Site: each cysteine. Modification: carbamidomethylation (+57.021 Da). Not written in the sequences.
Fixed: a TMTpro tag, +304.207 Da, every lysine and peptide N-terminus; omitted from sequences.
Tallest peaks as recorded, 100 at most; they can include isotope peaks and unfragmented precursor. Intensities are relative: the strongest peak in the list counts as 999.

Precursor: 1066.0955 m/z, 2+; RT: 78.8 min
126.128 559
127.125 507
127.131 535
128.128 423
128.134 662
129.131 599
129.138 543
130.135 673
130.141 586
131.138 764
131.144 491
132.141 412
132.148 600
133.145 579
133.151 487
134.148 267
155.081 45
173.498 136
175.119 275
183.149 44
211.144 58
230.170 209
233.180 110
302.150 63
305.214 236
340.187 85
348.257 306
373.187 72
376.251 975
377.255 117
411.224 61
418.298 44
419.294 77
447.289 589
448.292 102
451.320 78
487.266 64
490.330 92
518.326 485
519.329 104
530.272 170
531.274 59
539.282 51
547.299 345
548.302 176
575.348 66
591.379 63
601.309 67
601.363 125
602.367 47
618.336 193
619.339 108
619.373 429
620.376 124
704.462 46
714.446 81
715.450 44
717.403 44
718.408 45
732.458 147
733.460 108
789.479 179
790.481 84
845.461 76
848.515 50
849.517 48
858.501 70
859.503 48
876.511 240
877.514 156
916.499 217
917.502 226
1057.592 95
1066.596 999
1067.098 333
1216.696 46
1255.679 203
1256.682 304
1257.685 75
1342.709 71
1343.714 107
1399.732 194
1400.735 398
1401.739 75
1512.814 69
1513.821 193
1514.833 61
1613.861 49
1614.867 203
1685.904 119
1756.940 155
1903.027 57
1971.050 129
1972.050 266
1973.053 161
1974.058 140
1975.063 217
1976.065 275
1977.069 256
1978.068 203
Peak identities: 126.13 tag reporter, 127.13 tag reporter, 127.13 tag reporter, 128.13 tag reporter, 128.13 tag reporter, 129.13 tag reporter, 129.14 tag reporter, 130.14 tag reporter, 130.14 tag reporter, 131.14 tag reporter, 131.14 tag reporter, 132.14 tag reporter, 132.15 tag reporter, 133.15 tag reporter, 133.15 tag reporter, 134.15 tag reporter, 155.08 PG internal, 175.12 y1, 183.15 PL-CO internal, 211.14 PL internal, 302.15 PGF internal, 305.21 intact tag, 340.19 PLE internal, 348.26 a1, 373.19 APGF internal, 376.25 b1, 377.26 b1 13C, 411.22 PLEA internal, 419.29 a2, 447.29 b2, 448.29 b2 13C, 490.33 a3, 518.33 b3, 519.33 b3 13C, 530.27 y5-NH3, 531.27 y5-NH3 13C, 539.28 PLEAQ internal, 547.30 y5, 548.30 y5 13C, 591.38 a4, 601.31 y6-NH3, 601.36 b4-H2O, 602.37 b4-H2O 13C, 618.34 y6, 619.34 y6 13C, 619.37 b4, 620.38 b4 13C, 704.46 a5, 714.45 b5-H2O, 715.45 b5-H2O 13C, 717.40 y7, 732.46 b5, 733.46 b5 13C, 789.48 b6, 790.48 b6 13C, 845.46 y8, 848.52 a7, 849.52 a7 13C, 858.50 b7-H2O, 859.50 b7-H2O 13C, 876.51 b7, 877.51 b7 13C, 916.50 y9, 917.50 y9 13C, 1255.68 y12, 1256.68 y12 13C, 1257.69 y12 13C2, 1342.71 y13, 1343.71 y13 13C, 1399.73 y14, 1512.81 y15, 1613.86 y16
Candidates, best first:
* AAATLGSPLEAQVAPGFAR, 0.99
Mods: only the fixed ones
Calculated mass: 2130.1758 Da
Precursor mass error: +0.3 ppm
From protein: Brain-enriched guanylate kinase-associated protein (Begain, O88881)
Location: 370-388
Taxon: Rattus norvegicus
Neutral mass: 2130.176 Da
Residues the ladder does not order: P8-E10, P15-A18

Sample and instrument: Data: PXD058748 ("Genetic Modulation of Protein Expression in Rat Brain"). The sample is from Rattus norvegicus. Recorded for this sample: material: whole brain. The proteins had been digested by trypsin. Instrument: Orbitrap Fusion (fragmentation by HCD).